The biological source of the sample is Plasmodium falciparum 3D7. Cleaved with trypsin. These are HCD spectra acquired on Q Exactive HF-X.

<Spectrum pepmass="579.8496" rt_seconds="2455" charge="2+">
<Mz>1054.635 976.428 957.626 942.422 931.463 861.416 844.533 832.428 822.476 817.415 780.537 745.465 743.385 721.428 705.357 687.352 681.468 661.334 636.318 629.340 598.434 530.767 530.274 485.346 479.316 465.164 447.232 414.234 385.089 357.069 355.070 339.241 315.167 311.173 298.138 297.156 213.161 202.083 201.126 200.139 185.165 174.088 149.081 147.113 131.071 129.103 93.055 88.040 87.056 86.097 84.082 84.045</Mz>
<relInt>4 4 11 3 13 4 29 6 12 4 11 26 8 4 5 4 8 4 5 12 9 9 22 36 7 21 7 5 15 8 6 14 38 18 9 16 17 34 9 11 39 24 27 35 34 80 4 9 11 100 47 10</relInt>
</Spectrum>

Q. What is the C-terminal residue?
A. Lysine [K].

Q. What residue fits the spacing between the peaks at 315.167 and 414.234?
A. gap=99.067; residue=valine (V); residue mass=99.068

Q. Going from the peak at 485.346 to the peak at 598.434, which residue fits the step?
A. The distance between the peaks is 113.088, which fits the residue mass of leucine or isoleucine (L/I), 113.084.

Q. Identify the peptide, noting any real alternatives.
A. NSLVM[Oxidation]IPLKK (0.99)

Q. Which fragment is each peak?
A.
Imm-L/I: 86.097
y1-H2O: 129.103
Imm-K-NH3: 84.082
int. LV-CO: 185.165
b3: 315.167
y4: 485.346
y1: 147.113
b2: 202.083
y7: 844.533
y6: 745.465
a2: 174.088
int. LV: 213.161
b3-H2O: 297.156
int. PLK: 339.241
y8: 957.626
a1: 87.056
y7-CH4SO: 780.537
b3-NH3: 298.138
int. SL: 201.126
y5: 598.434
y6-CH4SO: 681.468
y8++: 479.316
b4: 414.234